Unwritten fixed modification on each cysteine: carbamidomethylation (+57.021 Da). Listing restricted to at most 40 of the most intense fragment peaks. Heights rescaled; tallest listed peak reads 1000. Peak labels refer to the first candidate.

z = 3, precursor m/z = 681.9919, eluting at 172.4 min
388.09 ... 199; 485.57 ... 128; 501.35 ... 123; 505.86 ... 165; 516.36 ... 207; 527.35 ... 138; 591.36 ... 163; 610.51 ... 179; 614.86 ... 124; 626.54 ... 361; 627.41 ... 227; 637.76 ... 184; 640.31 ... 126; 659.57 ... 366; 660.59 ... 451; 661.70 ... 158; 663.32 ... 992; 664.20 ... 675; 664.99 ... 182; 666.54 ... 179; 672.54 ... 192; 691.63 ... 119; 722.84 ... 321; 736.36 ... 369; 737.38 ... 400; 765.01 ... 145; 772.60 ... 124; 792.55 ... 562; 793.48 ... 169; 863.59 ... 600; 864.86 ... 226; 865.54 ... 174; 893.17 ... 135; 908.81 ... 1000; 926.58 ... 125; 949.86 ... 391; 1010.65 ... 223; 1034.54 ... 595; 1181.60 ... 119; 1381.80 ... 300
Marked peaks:
y4	516.36
y6	792.55
y7	863.59
y8	1010.65
y8 2+	505.86
y11 2+	663.32
y13 2+	772.60
y15 2+	864.86
y16 2+	908.81
b5	501.35
b10	1034.54
b11	1181.60
b11 2+	591.36
b13	1381.80
b13 2+	691.63
b14 2+	765.01
b16 2+	893.17
b17 2+	949.86
y6 M+1	793.48
Candidate sequences: {"DLSGQAFDEAFAEFQQLK": "99%"}
Mods: none; Chemical formula: C92H134N22O31; Mass error: -2.3 ppm; Matched intensity: 55%; Residues the ladder does not order: D1-L2, G4-Q5, A6-F7, D8-A10

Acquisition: Species sampled: Sus scrofa domesticus. The sample: material: decellularized breast fatty tissue extracellular matrix. Peptides were produced with trypsin as the protease. Mass spectrometer: LTQ Orbitrap Elite. Fragment m/z values are accurate only to about 0.5.